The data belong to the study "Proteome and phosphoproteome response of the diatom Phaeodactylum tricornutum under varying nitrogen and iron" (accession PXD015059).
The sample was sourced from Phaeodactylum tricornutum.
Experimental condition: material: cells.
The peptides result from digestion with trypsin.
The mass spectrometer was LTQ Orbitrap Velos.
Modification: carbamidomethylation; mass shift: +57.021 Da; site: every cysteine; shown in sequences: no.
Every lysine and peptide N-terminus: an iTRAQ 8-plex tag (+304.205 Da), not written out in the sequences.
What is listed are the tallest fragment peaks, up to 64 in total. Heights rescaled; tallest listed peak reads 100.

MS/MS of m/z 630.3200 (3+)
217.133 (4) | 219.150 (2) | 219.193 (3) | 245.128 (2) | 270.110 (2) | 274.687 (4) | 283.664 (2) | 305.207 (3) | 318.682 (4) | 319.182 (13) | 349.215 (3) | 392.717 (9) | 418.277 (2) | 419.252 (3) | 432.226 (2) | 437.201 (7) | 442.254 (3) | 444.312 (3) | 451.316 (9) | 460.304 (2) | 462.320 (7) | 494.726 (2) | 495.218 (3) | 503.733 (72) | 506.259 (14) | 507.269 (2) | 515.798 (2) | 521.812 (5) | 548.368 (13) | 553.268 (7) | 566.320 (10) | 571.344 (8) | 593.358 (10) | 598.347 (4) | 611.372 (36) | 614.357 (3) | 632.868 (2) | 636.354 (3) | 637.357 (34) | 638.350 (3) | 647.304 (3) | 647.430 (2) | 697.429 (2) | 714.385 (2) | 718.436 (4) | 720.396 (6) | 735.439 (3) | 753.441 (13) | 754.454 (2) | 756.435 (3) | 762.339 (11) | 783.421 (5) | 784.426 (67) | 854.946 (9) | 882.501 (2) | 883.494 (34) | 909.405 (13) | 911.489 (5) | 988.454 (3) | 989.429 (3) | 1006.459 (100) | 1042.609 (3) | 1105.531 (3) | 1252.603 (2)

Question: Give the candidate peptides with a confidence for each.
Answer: NFAFVPFDNTQER
Confidence in the match: high, 99%

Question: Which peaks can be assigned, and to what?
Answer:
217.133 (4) int(PF-CO) | 219.150 (2) ? | 219.193 (3) ? | 245.128 (2) int(PF) | 270.110 (2) ? | 274.687 (4) ? | 283.664 (2) ? | 305.207 (3) ? | 318.682 (4) ? | 319.182 (13) ? | 349.215 (3) ? | 392.717 (9) ? | 418.277 (2) ? | 419.252 (3) b1 | 432.226 (2) y3 | 437.201 (7) ? | 442.254 (3) ? | 444.312 (3) ? | 451.316 (9) ? | 460.304 (2) ? | 462.320 (7) ? | 494.726 (2) y8-H2O++ | 495.218 (3) y8-NH3++ | 503.733 (72) y8++ | 506.259 (14) ? | 507.269 (2) ? | 515.798 (2) ? | 521.812 (5) ? | 548.368 (13) ? | 553.268 (7) y9++ | 566.320 (10) b2 | 571.344 (8) ? | 593.358 (10) ? | 598.347 (4) ? | 611.372 (36) ? | 614.357 (3) ? | 632.868 (2) ? | 636.354 (3) ? | 637.357 (34) b3 | 638.350 (3) ? | 647.304 (3) y5 | 647.430 (2) ? | 697.429 (2) ? | 714.385 (2) ? | 718.436 (4) ? | 720.396 (6) ? | 735.439 (3) ? | 753.441 (13) ? | 754.454 (2) ? | 756.435 (3) a4 | 762.339 (11) y6 | 783.421 (5) ? | 784.426 (67) b4 | 854.946 (9) ? | 882.501 (2) ? | 883.494 (34) b5 | 909.405 (13) y7 | 911.489 (5) ? | 988.454 (3) y8-H2O | 989.429 (3) y8-NH3 | 1006.459 (100) y8 | 1042.609 (3) ? | 1105.531 (3) y9 | 1252.603 (2) y10

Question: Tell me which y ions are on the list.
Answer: y3, y5, y6, y7, y8, y9 and y10.

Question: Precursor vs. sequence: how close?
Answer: The m/z calculates to 630.3213, so the error is -2.1 ppm.

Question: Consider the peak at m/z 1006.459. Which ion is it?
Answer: m/z 1006.459 is assigned as y8, that is, the last 8 residues (PFDNTQER), charge 1+.

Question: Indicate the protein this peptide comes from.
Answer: Thioredoxin domain-containing protein (PTTT1_LOCUS49640, A0A8J9TML6), residues 99 to 111.